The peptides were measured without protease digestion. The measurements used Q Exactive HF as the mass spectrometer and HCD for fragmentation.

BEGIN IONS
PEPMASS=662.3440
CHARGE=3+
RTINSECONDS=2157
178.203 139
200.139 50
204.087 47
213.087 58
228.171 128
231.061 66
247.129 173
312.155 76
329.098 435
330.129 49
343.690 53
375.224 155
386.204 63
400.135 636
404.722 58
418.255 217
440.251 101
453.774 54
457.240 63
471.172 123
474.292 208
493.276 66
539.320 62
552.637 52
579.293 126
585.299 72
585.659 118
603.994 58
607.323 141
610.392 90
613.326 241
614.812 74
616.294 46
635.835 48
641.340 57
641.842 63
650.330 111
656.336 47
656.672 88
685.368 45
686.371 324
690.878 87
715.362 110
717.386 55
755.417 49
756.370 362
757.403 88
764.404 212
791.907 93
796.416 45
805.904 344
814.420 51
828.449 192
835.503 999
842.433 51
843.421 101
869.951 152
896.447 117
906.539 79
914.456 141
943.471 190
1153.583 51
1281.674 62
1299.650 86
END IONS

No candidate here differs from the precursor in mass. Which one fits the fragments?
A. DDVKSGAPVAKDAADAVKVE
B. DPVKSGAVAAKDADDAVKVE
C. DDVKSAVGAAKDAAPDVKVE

C (DDVKSAVGAAKDAAPDVKVE). Matched b and y ions stand at 10 for A, 9 for B and 25 for C.

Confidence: very strong
Peak assignments:
247.13  y2
375.22  y3
474.29  y4
686.37  y6
343.69  y6^2+
757.40  y7
828.45  y8
943.47  y9
607.32  y12^2+
635.84  y13^2+
685.37  y14^2+
764.40  y16^2+
552.64  y17^3+
585.66  y18^3+
231.06  b2
330.13  b3
616.29  b6
715.36  b7
843.42  b9
914.46  b10
579.29  b12^2+
614.81  b13^2+
1299.65  b14
650.33  b14^2+
756.37  b16^2+
805.90  b17^2+
869.95  b18^2+
896.45  b10-H2O
656.34  prec-H2O^3+
656.67  prec-NH3^3+
200.14  AK internal
213.09  PD internal
228.17  VK internal
312.16  PDV internal
386.20  AAKD internal
440.25  PDVK internal
539.32  PDVKV internal